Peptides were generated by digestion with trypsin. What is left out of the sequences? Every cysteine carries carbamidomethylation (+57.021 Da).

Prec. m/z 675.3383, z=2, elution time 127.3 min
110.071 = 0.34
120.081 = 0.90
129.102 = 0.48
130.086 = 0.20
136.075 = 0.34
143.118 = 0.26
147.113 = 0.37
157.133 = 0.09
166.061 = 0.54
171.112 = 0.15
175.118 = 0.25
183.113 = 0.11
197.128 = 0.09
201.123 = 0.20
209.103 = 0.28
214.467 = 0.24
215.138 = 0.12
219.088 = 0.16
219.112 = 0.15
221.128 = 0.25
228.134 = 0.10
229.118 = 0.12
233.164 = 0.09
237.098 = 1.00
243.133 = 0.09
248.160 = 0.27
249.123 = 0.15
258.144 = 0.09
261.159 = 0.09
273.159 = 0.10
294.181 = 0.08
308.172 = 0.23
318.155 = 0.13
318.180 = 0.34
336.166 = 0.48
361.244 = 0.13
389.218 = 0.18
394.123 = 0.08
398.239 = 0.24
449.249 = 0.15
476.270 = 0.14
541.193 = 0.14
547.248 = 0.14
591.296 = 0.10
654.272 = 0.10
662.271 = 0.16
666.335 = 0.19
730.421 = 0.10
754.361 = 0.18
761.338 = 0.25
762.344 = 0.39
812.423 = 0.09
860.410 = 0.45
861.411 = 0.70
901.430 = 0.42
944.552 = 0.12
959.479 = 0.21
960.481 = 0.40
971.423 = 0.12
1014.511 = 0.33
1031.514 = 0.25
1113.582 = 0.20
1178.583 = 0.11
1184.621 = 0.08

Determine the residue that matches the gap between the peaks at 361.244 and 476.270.
They sit 115.026 apart, and that matches aspartate (D) (residue mass 115.027).

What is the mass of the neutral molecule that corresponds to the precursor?
1348.662 Da, where the mass equals 2 times (m/z − 1.00728).

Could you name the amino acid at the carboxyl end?
K = lysine.

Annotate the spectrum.
y1 at 147.113; y2 at 248.160; y3 at 361.244; y4 at 476.270; y5 at 591.296; y6 at 754.361; y7 at 901.430; y8 at 1014.511; y9 at 1113.582; y10 at 1184.621; b1 at 166.061; b2 at 237.098; b3 at 336.166; b4 at 449.249; y1-H2O at 129.102; y1-NH3 at 130.086; b2-H2O at 219.088; b3-H2O at 318.155; b8-H2O at 971.423; a2 at 209.103; a3 at 308.172; parent-H2O++ at 666.335; int(AV-CO) at 143.118; int(AV) at 171.112; int(LT-H2O) at 197.128; int(DL-CO) at 201.123; int(LT) at 215.138; int(DL) at 229.118; int(IF-CO) at 233.164; int(IF) at 261.159; int(YDD) at 394.123; int(FYDD) at 541.193; immonium H at 110.071; immonium F at 120.081; immonium Y at 136.075

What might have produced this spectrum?
#1 [+27.9949]-HAVIFYDDLTK | very likely

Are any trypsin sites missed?
There are none.

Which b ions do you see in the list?
b1, b2, b3 and b4.